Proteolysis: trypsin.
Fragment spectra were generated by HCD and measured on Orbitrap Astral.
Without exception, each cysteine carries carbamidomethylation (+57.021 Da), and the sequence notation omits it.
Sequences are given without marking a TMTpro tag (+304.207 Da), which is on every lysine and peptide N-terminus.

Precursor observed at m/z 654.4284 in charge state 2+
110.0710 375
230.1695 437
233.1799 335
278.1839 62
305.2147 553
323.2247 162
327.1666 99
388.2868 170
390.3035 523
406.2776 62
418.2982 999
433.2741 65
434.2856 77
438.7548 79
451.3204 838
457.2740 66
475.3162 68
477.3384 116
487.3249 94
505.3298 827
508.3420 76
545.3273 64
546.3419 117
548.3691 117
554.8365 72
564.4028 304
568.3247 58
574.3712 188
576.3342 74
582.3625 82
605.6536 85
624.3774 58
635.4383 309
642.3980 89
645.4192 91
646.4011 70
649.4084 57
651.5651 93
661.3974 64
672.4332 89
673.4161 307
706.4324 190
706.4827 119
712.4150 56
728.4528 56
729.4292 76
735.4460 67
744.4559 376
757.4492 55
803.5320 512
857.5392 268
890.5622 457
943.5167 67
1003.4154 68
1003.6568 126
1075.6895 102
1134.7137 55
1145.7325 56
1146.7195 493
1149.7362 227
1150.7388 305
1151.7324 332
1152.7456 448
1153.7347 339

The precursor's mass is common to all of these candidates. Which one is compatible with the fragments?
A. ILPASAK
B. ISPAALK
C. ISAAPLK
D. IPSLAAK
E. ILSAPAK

Answer: B

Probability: 0.99
Fragment annotation: 305.2147 = intact tag, 327.1666 = int SPAA, 390.3035 = a_1, 418.2982 = b_1, 451.3204 = y_1, 477.3384 = a_2, 505.3298 = b_2, 564.4028 = y_2, 635.4383 = y_3, 645.4192 = parent-H2O++, 673.4161 = b_4, 706.4827 = y_4, 744.4559 = b_5, 803.5320 = y_5, 857.5392 = b_6, 890.5622 = y_6